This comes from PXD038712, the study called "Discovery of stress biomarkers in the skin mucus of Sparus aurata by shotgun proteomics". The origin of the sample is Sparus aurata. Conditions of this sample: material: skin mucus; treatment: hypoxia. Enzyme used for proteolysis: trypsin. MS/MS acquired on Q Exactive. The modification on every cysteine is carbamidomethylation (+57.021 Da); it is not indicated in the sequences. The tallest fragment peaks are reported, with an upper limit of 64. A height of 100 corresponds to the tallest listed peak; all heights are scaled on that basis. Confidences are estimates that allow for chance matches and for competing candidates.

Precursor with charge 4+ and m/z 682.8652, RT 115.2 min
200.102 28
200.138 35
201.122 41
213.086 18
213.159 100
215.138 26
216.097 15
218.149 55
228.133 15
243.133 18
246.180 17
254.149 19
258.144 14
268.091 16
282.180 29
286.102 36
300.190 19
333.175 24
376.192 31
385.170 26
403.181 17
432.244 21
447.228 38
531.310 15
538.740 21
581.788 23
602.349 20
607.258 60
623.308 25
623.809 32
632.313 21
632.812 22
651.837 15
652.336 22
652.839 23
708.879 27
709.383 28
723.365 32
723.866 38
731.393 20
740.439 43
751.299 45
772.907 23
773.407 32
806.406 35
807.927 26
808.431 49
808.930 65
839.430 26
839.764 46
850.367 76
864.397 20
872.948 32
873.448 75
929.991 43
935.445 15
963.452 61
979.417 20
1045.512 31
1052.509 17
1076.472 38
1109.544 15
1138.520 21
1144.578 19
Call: VLVSLLTAGRDESDKVDEAQAVVDAK
Conf.: 0.90
Calculated monoisotopic mass: 2727.4291 Da | Error: +1.0 ppm | Explained intensity: 27% | Bonds covered: 10 of 25 | Organism: Sparus aurata | Observed mass: 2727.432 Da | Stretches of unproven order: V1-L2, S4-L6, T7-K15, D17-Q20, A25-K26
Ions assigned:
b2	213.16
y2	218.15
y24^3 iso1	839.76
y2-NH3	201.12
y2-H2O	200.14
y23^3	806.41
y10	1045.51
int LVS-H2O	282.18
y24^3	839.43
y3	333.18
y4	432.24
y6	602.35
y11	1144.58
int LVS	300.19
y20^2	1052.51
y5	531.31